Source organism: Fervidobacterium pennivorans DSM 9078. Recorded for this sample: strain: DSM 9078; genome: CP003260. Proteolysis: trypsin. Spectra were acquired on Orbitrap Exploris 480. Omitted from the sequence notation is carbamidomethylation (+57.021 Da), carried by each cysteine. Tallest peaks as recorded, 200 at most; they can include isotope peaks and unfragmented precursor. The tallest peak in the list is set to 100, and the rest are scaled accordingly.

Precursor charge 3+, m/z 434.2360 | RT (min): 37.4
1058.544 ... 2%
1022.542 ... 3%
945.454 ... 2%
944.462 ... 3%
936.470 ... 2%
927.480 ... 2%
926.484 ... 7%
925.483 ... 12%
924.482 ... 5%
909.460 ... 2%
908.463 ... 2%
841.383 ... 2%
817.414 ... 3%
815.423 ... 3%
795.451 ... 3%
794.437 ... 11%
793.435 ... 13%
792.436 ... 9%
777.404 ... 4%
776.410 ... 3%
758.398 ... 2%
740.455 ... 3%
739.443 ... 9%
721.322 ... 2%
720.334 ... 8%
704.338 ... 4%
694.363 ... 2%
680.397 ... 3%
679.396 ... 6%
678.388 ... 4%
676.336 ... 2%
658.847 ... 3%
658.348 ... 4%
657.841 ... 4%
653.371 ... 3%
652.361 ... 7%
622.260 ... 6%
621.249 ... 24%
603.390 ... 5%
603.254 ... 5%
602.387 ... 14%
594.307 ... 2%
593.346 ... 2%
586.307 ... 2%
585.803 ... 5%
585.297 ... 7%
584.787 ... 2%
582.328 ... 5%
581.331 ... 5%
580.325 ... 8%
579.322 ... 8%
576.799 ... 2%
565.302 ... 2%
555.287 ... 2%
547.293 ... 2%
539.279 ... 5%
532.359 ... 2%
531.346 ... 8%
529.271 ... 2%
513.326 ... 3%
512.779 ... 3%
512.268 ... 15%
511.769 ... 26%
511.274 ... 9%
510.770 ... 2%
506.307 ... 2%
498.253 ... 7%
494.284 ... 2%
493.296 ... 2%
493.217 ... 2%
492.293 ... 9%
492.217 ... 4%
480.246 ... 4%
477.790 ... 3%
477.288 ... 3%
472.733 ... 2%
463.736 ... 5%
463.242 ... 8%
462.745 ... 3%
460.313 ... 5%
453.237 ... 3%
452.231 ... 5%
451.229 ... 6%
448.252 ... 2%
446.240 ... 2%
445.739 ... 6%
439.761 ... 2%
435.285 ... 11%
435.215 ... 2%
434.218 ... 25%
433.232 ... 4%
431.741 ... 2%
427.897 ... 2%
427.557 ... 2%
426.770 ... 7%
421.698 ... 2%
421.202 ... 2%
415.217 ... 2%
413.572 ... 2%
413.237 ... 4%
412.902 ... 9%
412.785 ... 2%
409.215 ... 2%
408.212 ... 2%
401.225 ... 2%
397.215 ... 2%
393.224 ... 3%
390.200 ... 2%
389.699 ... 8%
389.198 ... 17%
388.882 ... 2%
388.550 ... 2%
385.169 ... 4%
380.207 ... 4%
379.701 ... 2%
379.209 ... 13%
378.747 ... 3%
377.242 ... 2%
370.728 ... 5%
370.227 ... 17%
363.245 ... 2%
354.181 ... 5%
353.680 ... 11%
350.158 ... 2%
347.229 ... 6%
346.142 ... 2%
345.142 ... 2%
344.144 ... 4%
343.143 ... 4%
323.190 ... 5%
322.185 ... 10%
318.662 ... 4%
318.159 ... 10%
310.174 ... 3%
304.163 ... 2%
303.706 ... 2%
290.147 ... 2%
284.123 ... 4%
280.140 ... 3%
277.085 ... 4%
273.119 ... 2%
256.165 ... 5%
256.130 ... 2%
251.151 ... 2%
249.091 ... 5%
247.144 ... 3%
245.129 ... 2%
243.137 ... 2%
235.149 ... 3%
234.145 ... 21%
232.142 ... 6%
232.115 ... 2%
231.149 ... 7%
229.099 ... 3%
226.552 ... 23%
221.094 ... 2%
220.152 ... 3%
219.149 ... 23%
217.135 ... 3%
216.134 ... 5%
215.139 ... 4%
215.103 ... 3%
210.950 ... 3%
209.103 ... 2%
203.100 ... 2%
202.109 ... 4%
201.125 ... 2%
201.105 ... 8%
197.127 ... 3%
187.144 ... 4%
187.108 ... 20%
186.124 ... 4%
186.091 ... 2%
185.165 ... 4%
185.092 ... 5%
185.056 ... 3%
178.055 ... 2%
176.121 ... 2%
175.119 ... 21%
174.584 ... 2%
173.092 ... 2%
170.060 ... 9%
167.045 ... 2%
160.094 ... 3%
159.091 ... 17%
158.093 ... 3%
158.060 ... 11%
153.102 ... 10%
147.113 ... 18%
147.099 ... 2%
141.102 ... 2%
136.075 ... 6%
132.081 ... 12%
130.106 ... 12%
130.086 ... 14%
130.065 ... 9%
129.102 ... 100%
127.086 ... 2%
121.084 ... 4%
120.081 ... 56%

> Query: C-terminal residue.
The residue is lysine (K).

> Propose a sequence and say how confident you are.
M(ox)EATIHAALLSK (firm, 99%)

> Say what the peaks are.
* 147.113 = y1
* 234.145 = y2
* 347.229 = y3
* 460.313 = y4
* 531.346 = y5
* 602.387 = y6
* 739.443 = y7
* 370.227 = y7^2
* 426.770 = y8^2
* 477.288 = y9^2
* 277.085 = b2
* 350.158 = b6^2
* 841.383 = b8
* 129.102 = y1-H2O
* 130.086 = y1-NH3
* 216.134 = y2-H2O
* 284.123 = b3-CH4SO
* 385.169 = b4-CH4SO
* 498.253 = b5-CH4SO
* 249.091 = a2
* 412.902 = prec-CH4SO^3
* 130.106 = y1-H2O isotope
* 235.149 = y2 isotope
* 370.728 = y7^2 isotope
* 413.237 = prec-CH4SO^3 isotope
* 413.572 = prec-CH4SO^3 2nd isotope
* 477.790 = y9^2 isotope
* 603.390 = y6 isotope

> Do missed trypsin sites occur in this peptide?
Count: 0.

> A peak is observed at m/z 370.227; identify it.
m/z 370.227: y7^2, the last 7 residues (HAALLSK), charge 2+.

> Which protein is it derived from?
Phosphotransacetylase (Ferpe_0345, H9UAE3), residues 184 to 195.

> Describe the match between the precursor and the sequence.
Taking 434.2358 as the calculated m/z, the error equals +0.4 ppm.